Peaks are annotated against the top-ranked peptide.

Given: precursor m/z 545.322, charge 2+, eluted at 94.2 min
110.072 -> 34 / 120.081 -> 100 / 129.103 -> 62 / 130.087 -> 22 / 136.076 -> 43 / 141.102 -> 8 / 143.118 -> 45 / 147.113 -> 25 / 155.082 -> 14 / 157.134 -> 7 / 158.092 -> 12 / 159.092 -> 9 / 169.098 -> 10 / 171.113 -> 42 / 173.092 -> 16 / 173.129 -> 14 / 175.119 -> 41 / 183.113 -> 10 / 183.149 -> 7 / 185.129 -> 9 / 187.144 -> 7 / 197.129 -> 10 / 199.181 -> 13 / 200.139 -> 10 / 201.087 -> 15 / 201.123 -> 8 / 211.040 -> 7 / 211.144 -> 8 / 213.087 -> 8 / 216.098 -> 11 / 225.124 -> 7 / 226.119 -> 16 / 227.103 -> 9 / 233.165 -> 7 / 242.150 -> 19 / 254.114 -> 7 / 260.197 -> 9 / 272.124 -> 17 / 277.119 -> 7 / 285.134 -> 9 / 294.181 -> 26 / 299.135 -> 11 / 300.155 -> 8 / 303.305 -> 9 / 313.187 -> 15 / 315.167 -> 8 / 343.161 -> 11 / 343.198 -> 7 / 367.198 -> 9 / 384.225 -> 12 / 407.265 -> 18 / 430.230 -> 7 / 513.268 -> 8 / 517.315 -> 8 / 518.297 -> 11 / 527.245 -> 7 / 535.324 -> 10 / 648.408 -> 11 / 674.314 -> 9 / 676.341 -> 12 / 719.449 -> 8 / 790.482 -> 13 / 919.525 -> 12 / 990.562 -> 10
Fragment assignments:
147.113  y1
294.181  y2
407.265  y3
535.324  y4
648.408  y5
719.449  y6
790.482  y7
919.525  y8
990.562  y9
171.113  b2
300.155  b3
129.103  y1-H2O
130.087  y1-NH3
517.315  y4-H2O
518.297  y4-NH3
143.118  a2
254.114  int(AEA-H2O)
272.124  int(AEA)
313.187  int(ALQ)
343.161  int(AEAA)
384.225  int(AALQ)
120.081  immonium F
Candidates, best first:
1) VAEAALQIFK (99%)
Chemical formula: C51H84N12O14
Theoretical neutral mass: 1088.6230 Da
Matched intensity: 49%
Organism: Mus musculus
Observed mass: 1088.629 Da
Residues the ladder does not order: none

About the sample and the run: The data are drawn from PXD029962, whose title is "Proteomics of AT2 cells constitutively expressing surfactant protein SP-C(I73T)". This sample is of Mus musculus origin. Recorded for this sample: strain: C57BL/6J; material: isolated lung alveolar type 2 cells; genotype: Sftpc I73T knock-in with Emc3 deletion in AT2 cells (I73T/CreERT;Emc3 flox/flox). enzyme=trypsin. Peptides were fragmented with HCD and the spectra were recorded on Q Exactive HF.